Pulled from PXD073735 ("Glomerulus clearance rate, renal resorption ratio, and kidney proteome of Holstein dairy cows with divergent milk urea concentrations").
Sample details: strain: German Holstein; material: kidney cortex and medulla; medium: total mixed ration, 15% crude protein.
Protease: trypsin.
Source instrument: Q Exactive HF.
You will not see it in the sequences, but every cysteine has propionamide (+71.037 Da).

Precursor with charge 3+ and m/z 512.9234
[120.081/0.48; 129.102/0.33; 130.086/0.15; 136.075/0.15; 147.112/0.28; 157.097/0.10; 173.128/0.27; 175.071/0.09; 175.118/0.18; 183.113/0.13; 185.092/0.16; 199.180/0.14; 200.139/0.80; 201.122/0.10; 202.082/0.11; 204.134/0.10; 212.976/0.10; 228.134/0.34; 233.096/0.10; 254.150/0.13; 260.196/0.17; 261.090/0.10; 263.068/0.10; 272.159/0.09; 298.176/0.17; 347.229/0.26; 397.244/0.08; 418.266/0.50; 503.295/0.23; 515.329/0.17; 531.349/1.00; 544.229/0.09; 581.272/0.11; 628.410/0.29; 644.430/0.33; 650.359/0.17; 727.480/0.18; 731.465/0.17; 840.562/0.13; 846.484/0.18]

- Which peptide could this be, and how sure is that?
  NLNSDM[Oxidation]DSILASLK
Estimated confidence: 0.99

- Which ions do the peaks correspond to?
  147.112 = y1 +K | 260.196 = y2 +L | 347.229 = y3 +S | 418.266 = y4 +A | 531.349 = y5 +L | 644.430 = y6 +I | 731.465 = y7 +S | 846.484 = y8 +D | 228.134 = b2 +NL | 544.229 = b5 +NSD | 129.102 = y1-H2O | 130.086 = y1-NH3 | 201.122 = y4-NH3^2+ | 200.139 = a2 | 202.082 = int(NS) | 254.150 = int(LAS-H2O) | 263.068 = int(DM[Oxidation]) | 272.159 = int(LAS)

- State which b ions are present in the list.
  b2 and b5.

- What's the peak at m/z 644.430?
  m/z 644.430 is y6: the last 6 residues (ILASLK), charge 1+.